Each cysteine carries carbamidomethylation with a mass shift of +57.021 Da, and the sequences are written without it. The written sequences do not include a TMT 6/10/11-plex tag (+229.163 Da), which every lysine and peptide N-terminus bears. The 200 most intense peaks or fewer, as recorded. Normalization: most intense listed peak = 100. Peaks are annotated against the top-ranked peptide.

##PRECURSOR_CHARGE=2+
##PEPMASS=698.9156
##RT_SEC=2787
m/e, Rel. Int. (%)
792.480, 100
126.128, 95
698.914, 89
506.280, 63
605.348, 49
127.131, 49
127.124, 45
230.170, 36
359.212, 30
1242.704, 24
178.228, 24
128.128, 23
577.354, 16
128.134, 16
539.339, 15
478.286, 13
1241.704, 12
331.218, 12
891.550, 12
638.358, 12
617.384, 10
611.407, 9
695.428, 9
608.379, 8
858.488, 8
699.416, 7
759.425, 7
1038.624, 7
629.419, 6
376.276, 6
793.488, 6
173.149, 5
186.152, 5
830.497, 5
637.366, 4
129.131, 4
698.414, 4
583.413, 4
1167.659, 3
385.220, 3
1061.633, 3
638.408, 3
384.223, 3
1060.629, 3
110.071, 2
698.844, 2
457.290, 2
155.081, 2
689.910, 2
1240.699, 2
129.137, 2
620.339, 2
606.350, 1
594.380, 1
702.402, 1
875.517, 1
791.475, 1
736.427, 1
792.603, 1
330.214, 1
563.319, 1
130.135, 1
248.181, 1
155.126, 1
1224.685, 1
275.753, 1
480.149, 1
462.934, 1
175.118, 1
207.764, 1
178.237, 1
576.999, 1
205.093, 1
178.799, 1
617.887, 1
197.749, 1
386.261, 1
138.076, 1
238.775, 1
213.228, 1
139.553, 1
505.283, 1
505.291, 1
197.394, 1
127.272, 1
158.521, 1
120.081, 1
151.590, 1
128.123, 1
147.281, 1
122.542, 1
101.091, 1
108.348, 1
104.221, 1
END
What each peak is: 539.339 is y2 +KY | 638.408 is y3 +V | 695.428 is y4 +G | 792.480 is y5 +P | 891.550 is y6 +V | 1038.624 is y7 +F | 359.212 is b1 +E | 506.280 is b2 +F | 605.348 is b3 +V | 702.402 is b4 +P | 759.425 is b5 +G | 858.488 is b6 +V | 608.379 is b7^2+ +K | 331.218 is a1 | 478.286 is a2 | 577.354 is a3 | 830.497 is a6 | 689.910 is prec-H2O^2+ | 698.914 is prec^2+ | 155.081 is int. PG | 611.407 is int. PGVK | 120.081 is Imm-F | 230.170 is cleaved tag | 126.128 is reporter ion | 127.124 is reporter ion | 127.131 is reporter ion | 128.123 is reporter ion | 128.128 is reporter ion | 128.134 is reporter ion | 129.131 is reporter ion | 129.137 is reporter ion | 130.135 is reporter ion | 606.350 is b3 13C | 699.416 is prec^2+ 13C | 793.488 is y5 13C
Top candidate: EFVPGVKY (confident)
PTMs: only the fixed ones | Chemical formula: C62[13C]8H107N11[15N]2O16 | Calculated mass: 1395.8168 Da | Mass error: -0.1 ppm | Cleavages seen: 7 of 7 | Protein match: Polyadenylate-binding protein-interacting protein 2 (Paip2, Q6AXZ0) | Protein positions: 117-124 | Taxon: Rattus norvegicus | Precursor neutral mass: 1395.817 Da

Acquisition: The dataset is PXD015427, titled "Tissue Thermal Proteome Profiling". Organism of origin: Rattus norvegicus. Digestion was done with trypsin. Acquisition details: instrument Q Exactive, fragmentation HCD.